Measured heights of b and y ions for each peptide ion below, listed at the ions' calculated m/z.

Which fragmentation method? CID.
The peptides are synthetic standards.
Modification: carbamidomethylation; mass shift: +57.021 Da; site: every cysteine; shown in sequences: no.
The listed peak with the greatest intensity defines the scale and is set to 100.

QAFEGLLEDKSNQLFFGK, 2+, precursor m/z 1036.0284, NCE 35
347.171|4 <b3>
351.203|43 <y3>
476.214|9 <b4>
498.271|55 <y4>
533.235|2 <b5>
566.288|1 <b10(2+)>
592.309|3 <y10(2+)>
611.355|33 <y5>
646.320|9 <b6>
666.825|2 <b12(2+)>
713.372|16 <y12(2+)>
730.854|2 <b13(2+)>
739.414|13 <y6>
759.404|13 <b7>
769.914|3 <y13(2+)>
787.396|3 <b14(2+)>
798.425|98 <y14(2+)>
853.457|43 <y7>
860.931|6 <b15(2+)>
862.946|29 <y15(2+)>
888.446|20 <b8>
936.481|60 <y16(2+)>
940.489|80 <y8>
962.976|23 <b17(2+)>
1003.473|46 <b9>
1068.584|100 <y9>
1131.568|12 <b10>
1183.611|82 <y10>
1218.600|4 <b11>
1312.653|78 <y11>
1332.643|9 <b12>
1425.737|66 <y12>
1460.702|6 <b13>
1538.821|16 <y13>
1573.786|19 <b14>
1595.843|27 <y14>
1720.854|17 <b15>
1724.885|4 <y15>
1867.922|3 <b16>
1871.954|1 <y16>
1924.944|3 <b17>

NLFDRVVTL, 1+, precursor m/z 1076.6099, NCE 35
375.203|4 <b3>
431.286|1 <y4>
490.230|2 <b4>
587.388|100 <y5>
646.331|25 <b5>
702.414|3 <y6>
745.399|8 <b6>
844.468|12 <b7>
849.483|5 <y7>
945.515|19 <b8>
962.567|6 <y8>

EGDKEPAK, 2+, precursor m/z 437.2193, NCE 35
147.113|2 <y1>
187.071|1 <b2>
218.150|1 <y2>
280.122|2 <b5(2+)>
302.098|54 <b3>
315.203|5 <y3>
344.187|2 <y6(2+)>
364.167|2 <b7(2+)>
372.698|100 <y7(2+)>
430.193|1 <b4>
559.236|2 <b5>
572.340|13 <y5>
656.289|1 <b6>
687.367|1 <y6>
727.326|5 <b7>
744.389|8 <y7>

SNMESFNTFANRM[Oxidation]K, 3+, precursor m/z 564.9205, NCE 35
202.082|10 <b2>
282.650|1 <y4(2+)>
294.148|1 <y2>
318.168|1 <y5(2+)>
333.123|3 <b3>
391.703|1 <y6(2+)>
442.226|2 <y7(2+)>
450.249|1 <y3>
462.165|2 <b4>
499.248|3 <y8(2+)>
549.197|2 <b5>
572.782|10 <y9(2+)>
616.298|37 <y10(2+)>
635.329|1 <y5>
680.819|51 <y11(2+)>
696.266|1 <b6>
746.340|100 <y12(2+)>
782.398|1 <y6>
803.361|2 <y13(2+)>
810.309|1 <b7>
883.445|1 <y7>
911.356|1 <b8>
997.488|1 <y8>

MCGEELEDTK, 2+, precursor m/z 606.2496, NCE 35
248.160|14 <y2>
292.078|24 <b2>
303.161|1 <y5(2+)>
349.100|3 <b3>
363.187|8 <y3>
432.203|1 <y7(2+)>
478.142|6 <b4>
492.230|11 <y4>
540.729|34 <y9(2+)>
720.269|4 <b6>
734.357|16 <y6>
849.312|4 <b7>
863.399|7 <y7>
920.421|100 <y8>
964.339|17 <b8>
1065.386|2 <b9>
1080.451|19 <y9>

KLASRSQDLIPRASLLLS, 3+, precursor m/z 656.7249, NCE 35
219.134|2 <y2>
242.186|1 <b2>
313.223|1 <b3>
322.198|1 <b6(2+)>
332.218|1 <y3>
380.240|1 <y7(2+)>
386.227|1 <b7(2+)>
400.255|1 <b4>
428.766|1 <y8(2+)>
443.741|4 <b8(2+)>
445.302|1 <y4>
485.308|1 <y9(2+)>
500.283|4 <b9(2+)>
532.334|1 <y5>
599.364|1 <y11(2+)>
603.371|4 <y6>
605.351|4 <b11(2+)>
643.389|4 <b6>
663.393|1 <y12(2+)>
683.402|1 <b12(2+)>
706.909|1 <y13(2+)>
718.920|1 <b13(2+)>
759.472|1 <y7>
762.436|3 <b14(2+)>
771.447|1 <b7>
818.978|12 <b15(2+)>
828.476|2 <y15(2+)>
856.525|10 <y8>
863.994|12 <y16(2+)>
875.520|100 <b16(2+)>
886.474|2 <b8>
920.536|29 <y17(2+)>
932.062|24 <b17(2+)>
969.609|1 <y9>
999.558|1 <b9>
1082.693|2 <y10>
1112.642|1 <b10>
1197.720|1 <y11>
1209.695|1 <b11>
1325.779|1 <y12>
1412.811|1 <y13>

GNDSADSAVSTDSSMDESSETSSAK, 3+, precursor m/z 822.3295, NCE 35
287.099|11 <b3>
305.182|5 <y3>
355.172|7 <y7(2+)>
374.131|10 <b4>
392.214|19 <y4>
445.168|18 <b5>
463.209|4 <y9(2+)>
493.262|22 <y5>
560.195|16 <b6>
586.243|12 <y11(2+)>
622.304|26 <y6>
629.759|14 <y12(2+)>
647.227|9 <b7>
673.275|14 <y13(2+)>
709.336|25 <y7>
718.264|35 <b8>
730.788|51 <y14(2+)>
781.312|51 <y15(2+)>
796.368|55 <y8>
874.362|72 <y17(2+)>
904.364|10 <b10>
909.881|28 <y18(2+)>
925.411|29 <y9>
953.397|65 <y19(2+)>
1005.412|11 <b11>
1010.910|100 <y20(2+)>
1040.438|54 <y10>
1046.429|30 <y21(2+)>
1089.945|65 <y22(2+)>
1120.439|7 <b12>
1171.478|11 <y11>
1204.480|4 <y24(2+)>
1258.510|13 <y12>
1294.503|4 <b14>
1345.542|2 <y13>
1425.543|4 <b15>
1460.569|11 <y14>
1540.570|4 <b16>
1648.649|1 <y16>
1669.613|3 <b17>
1747.717|2 <y17>